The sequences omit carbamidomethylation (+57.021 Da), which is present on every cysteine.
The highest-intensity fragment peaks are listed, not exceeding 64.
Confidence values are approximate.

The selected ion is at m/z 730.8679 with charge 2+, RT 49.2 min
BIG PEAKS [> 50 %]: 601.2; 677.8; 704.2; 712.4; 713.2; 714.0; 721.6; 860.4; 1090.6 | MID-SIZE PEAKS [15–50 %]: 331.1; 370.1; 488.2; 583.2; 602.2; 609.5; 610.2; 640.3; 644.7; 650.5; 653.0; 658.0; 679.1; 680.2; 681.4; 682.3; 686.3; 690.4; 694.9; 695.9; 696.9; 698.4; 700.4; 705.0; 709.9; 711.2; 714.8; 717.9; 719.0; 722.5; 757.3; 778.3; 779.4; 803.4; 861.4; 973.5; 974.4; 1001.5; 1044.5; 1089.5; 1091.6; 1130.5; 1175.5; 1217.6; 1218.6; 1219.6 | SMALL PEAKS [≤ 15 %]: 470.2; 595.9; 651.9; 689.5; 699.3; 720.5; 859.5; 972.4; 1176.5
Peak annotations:
y3 +PSK 331.1
y6 +DEE 704.2
y7 +V 803.4
y8 +G 860.4
y9 +I 973.5
y10 +A 1044.5
y11 +M 1175.5
b5 488.2
b6 +I 601.2
b8 +GV 757.3
b10 +DE 1001.5
b11 +E 1130.5
y6-H2O 686.3
b5-H2O 470.2
b6-H2O 583.2
b7-H2O 640.3
precursor-H2O^2 721.6
b6 iso1 602.2
y8 iso1 861.4
y9 iso1 974.4
y11 iso1 1176.5
Assignment: TAIMAIGVDEEPSK
Estimated confidence: 99%
Elemental formula: C62H105N15O23S; Precursor mass error: -1.1 ppm; Matched intensity: 38%; Bond coverage: 8 of 13; Neutral mass: 1459.721 Da

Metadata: Protease for the digest: trypsin. Fragmentation type: CID. Low-resolution MS/MS; allow 0.5 m/z on fragment masses.